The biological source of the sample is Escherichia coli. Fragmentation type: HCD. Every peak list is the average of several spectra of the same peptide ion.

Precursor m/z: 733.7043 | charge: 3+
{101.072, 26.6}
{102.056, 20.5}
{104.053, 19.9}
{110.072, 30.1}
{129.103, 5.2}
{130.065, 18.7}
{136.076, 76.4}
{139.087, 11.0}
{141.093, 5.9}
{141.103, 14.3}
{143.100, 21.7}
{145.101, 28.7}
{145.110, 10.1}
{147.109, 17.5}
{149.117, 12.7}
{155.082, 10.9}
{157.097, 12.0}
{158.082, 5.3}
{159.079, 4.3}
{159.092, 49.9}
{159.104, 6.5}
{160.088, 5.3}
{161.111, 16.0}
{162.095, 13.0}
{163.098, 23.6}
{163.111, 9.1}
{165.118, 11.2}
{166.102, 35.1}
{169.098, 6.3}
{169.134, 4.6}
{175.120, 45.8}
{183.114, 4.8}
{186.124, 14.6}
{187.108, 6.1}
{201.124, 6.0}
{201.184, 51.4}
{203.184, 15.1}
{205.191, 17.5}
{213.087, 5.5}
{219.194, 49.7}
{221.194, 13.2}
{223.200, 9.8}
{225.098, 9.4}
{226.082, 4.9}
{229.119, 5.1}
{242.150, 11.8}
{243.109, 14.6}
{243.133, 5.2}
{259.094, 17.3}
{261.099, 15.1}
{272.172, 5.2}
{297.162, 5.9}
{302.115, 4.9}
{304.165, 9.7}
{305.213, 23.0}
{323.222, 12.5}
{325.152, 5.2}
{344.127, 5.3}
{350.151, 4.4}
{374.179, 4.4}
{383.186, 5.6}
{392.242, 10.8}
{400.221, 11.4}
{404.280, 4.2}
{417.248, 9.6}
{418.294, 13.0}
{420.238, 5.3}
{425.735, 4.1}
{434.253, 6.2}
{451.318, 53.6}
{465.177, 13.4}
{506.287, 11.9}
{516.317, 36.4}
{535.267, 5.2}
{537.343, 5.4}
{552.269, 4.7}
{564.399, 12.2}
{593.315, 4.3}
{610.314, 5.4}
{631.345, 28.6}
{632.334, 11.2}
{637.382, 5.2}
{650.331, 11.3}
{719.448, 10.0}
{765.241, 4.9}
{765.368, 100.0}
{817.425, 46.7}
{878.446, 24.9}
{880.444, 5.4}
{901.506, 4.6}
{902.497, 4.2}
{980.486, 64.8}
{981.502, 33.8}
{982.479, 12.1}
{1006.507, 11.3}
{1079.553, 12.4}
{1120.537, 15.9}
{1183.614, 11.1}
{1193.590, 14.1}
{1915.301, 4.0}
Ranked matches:
- [+304.2054]-SNSGDLQNVYWDVLER, very strong, 99%
Modified residues: an iTRAQ 8-plex tag on the N-terminus
Elemental formula: C89[13C]7H147N26[15N]O32
Theoretical neutral mass: 2198.0911 Da
Explained intensity: 45%
Protein: Small-conductance mechanosensitive channel (mscS, P0C0S1)
Position in protein: 241-256
Assigned peaks: 101.072 -> imm. Q, 102.056 -> imm. E, 136.076 -> imm. Y, 159.092 -> imm. W, 175.120 -> y(1), 304.165 -> y(2), 305.213 -> intact tag, 392.242 -> b(1), 400.221 -> y(3)-NH3, 417.248 -> y(3), 465.177 -> internal YWD, 506.287 -> b(2), 516.317 -> y(4), 593.315 -> b(3), 631.345 -> y(5), 632.334 -> b(4)-H2O, 650.331 -> b(4), 765.368 -> b(5), 817.425 -> y(6), 878.446 -> b(6), 980.486 -> y(7), 981.502 -> y(7)+i, 1006.507 -> b(7), 1079.553 -> y(8), 1120.537 -> b(8), 1193.590 -> y(9)